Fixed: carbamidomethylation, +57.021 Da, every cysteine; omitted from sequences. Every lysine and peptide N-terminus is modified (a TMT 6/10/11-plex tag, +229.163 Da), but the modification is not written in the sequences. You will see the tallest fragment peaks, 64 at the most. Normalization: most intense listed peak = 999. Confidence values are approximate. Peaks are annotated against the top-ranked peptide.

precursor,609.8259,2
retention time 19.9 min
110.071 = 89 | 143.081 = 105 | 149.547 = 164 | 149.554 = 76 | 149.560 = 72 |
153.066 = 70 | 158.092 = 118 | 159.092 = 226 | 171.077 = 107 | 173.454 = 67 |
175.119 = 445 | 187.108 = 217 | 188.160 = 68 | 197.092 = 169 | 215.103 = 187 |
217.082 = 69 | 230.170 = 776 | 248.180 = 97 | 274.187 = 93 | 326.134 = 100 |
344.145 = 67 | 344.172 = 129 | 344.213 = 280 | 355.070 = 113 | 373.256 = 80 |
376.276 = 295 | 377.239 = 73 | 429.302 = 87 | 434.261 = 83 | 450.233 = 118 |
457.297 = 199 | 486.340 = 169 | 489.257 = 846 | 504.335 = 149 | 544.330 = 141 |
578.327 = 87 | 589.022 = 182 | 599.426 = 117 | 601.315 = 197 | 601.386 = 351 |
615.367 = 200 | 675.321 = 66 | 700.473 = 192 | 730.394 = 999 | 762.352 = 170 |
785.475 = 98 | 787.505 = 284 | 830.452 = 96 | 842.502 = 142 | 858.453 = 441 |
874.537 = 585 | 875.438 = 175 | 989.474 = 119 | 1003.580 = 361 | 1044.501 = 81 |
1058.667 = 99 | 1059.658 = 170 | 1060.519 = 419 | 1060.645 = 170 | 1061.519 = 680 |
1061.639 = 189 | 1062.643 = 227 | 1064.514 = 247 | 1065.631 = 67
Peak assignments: {"158.092": "y1-NH3", "159.092": "W immonium", "175.119": "y1", "230.170": "intact tag", "344.172": "y2-NH3", "344.213": "b1", "429.302": "a2", "457.297": "b2", "489.257": "y3", "544.330": "b3", "601.315": "prec-NH3(2+)", "615.367": "b4", "675.321": "y5", "730.394": "b5", "762.352": "y6", "830.452": "a6", "858.453": "b6", "875.438": "y7"}
Leading candidate: NLSADQWR (0.99)
Modifications: only the fixed ones
Calculated monoisotopic mass: 1217.6356 Da
Mass error: +1.4 ppm
Explained intensity: 42%
Protein: Nck-associated protein 1 (NCKAP1, Q9Y2A7)
Location: 218-225
Observed mass: 1217.637 Da

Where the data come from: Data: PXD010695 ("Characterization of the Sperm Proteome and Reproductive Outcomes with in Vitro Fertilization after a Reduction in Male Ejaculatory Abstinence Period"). The sample is from Homo sapiens. Proteolysis was carried out with trypsin. MS2 spectra: HCD, acquired on Orbitrap Fusion.